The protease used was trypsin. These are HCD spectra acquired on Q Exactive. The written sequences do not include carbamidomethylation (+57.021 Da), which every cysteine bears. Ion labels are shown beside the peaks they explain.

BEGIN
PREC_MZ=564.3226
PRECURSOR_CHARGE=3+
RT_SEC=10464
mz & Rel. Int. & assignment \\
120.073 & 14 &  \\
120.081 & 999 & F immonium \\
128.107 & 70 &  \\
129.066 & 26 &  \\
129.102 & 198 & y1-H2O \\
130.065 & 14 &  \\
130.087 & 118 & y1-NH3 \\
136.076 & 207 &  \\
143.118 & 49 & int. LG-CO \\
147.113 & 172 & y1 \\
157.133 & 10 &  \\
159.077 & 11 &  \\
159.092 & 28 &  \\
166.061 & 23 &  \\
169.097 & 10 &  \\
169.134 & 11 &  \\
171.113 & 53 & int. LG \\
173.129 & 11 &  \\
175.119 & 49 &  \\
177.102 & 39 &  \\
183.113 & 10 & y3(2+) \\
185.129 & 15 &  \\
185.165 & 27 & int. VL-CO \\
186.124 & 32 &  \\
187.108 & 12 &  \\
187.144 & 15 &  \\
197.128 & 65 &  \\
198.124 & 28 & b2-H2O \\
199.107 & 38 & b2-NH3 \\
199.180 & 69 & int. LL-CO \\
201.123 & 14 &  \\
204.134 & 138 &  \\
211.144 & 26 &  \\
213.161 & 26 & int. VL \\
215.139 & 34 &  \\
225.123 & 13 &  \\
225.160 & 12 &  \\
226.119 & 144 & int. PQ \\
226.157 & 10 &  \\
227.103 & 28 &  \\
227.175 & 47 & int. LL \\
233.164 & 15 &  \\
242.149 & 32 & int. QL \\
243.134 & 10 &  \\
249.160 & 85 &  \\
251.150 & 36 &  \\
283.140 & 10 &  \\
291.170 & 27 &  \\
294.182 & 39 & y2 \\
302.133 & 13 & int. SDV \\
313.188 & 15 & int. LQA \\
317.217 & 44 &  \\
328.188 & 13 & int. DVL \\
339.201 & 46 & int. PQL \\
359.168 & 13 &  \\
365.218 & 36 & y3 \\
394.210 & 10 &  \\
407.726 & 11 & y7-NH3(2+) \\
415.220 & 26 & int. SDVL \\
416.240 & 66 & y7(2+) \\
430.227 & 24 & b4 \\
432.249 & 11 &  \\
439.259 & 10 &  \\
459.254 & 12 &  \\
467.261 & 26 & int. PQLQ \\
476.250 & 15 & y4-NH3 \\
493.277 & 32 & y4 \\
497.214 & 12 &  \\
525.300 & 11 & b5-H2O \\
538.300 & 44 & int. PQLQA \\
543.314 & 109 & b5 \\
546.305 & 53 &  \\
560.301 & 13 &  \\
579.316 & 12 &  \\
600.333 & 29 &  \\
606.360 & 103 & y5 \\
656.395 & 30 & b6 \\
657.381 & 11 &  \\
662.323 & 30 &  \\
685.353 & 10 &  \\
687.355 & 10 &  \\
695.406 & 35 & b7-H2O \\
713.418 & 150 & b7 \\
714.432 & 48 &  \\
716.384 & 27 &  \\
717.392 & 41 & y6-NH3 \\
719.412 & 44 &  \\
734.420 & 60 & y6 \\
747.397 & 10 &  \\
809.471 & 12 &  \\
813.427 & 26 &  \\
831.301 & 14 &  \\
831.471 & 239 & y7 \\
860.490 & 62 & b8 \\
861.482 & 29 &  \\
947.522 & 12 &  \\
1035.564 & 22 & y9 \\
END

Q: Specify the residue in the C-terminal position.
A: K (lysine).

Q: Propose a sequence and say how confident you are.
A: KSDVLLGFPQLQAFK
ID confidence: 0.99
Close rivals: none in contention

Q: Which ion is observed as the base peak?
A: You are looking at F immonium at m/z 120.081, which corresponds to the immonium ion of phenylalanine.

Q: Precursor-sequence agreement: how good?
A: The m/z calculates to 564.3224, so the error is +0.3 ppm.